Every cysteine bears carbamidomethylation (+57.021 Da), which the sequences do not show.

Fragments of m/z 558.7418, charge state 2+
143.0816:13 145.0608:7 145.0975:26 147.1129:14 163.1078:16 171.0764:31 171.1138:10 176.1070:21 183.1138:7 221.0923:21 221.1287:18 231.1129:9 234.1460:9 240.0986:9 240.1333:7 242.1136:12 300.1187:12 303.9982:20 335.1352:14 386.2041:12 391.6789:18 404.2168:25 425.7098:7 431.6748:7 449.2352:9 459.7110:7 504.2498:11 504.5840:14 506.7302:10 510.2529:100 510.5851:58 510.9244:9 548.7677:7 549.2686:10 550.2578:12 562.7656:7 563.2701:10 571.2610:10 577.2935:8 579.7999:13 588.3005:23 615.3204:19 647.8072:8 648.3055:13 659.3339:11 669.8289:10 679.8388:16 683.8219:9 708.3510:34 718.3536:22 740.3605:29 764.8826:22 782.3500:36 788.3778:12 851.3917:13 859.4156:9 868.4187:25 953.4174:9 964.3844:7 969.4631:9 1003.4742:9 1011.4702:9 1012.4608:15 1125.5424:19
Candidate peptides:
1. YGNPNYGGM(+15.99)K, probability 90%
Mods: oxidation on M9
Elemental formula: C48H69N13O16S
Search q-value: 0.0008
Taxon: Bos taurus
Observed mass: 1115.469 Da
Order not fixed by the main ion series: P4-N5, Y6-M9
Identified fragments: 147.1129: y1, 571.2610: y5, 782.3500: y7, 391.6789: y7²⁺, 953.4174: y9, 221.0923: b2, 335.1352: b3, 718.3536: y7-CH4SO
Apparently also in the isolation window: FTQYQNTSK [z=2] - 234.1460: y2, 449.2352: y4, 577.2935: y5, 740.3605: y6, 868.4187: y7, 969.4631: y8

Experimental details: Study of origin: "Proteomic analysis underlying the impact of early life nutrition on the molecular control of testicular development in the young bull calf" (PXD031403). Sample species: Bos taurus. Sample details: material: testes parenchyma. The digest was prepared with trypsin. Instrument: Q Exactive; fragmentation: HCD.